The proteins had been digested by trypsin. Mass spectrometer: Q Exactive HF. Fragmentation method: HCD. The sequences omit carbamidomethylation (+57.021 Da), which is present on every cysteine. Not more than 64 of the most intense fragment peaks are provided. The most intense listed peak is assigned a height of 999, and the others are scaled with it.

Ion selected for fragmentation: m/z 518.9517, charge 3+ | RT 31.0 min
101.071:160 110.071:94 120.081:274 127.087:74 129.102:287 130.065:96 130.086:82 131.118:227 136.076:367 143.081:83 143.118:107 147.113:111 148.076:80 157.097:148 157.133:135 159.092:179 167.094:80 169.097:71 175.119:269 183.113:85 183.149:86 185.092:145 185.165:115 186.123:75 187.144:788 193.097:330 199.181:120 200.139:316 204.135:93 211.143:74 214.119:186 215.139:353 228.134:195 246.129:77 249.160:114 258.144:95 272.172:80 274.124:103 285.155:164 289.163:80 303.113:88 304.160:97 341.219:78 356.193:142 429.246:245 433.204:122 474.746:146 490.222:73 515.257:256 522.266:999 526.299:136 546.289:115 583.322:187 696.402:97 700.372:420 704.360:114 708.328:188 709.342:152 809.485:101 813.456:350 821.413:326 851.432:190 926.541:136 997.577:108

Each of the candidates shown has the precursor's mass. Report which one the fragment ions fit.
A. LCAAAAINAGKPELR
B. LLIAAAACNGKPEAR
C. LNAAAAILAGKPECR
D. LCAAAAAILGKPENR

D, i.e. LCAAAAAILGKPENR. Matched ions (b and y): 3 for A, 1 for B, 3 for C and 8 for D.

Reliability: 99%
Fragment annotation: 175.119 -> y1 | 246.129 -> a2 | 274.124 -> b2 | 289.163 -> y2 | 515.257 -> y4 | 526.299 -> y10-NH3++ | 700.372 -> y6 | 813.456 -> y7 | 926.541 -> y8 | 997.577 -> y9